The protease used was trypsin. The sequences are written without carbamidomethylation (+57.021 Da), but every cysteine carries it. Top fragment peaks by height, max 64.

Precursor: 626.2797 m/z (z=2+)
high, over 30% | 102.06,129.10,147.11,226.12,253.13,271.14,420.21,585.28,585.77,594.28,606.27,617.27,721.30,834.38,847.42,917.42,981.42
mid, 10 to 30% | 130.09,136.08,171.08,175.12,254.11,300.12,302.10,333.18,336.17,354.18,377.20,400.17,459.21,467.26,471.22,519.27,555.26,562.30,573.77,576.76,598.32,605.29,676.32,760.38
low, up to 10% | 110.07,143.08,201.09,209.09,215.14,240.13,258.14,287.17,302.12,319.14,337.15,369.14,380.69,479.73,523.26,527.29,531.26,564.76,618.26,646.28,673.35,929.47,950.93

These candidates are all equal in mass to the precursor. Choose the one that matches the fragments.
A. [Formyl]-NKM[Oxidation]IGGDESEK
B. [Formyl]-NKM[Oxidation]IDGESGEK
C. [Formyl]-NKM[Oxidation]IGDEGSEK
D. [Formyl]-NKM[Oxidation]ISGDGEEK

The answer is B. The b and y ion matches total 7 for A, 11 for B, 8 for C and 7 for D.

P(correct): 90%
Marked peaks:
mz,ion
102.06,imm. E
129.10,y1-H2O
130.09,y1-NH3
147.11,y1
253.13,b2-H2O
254.11,b2-NH3
258.14,y2-H2O
271.14,b2
302.10,internal-DGE
333.18,y3
354.18,b3-CH4SO
400.17,b3-H2O
420.21,y4
467.26,b4-CH4SO
523.26,y10-CH4SO^2+
531.26,b4
555.26,y10^2+
594.28,precursor-CH4SO^2+
606.27,y6
617.27,precursor-H2O^2+
646.28,b5
721.30,y7
834.38,y8
917.42,y9-CH4SO
981.42,y9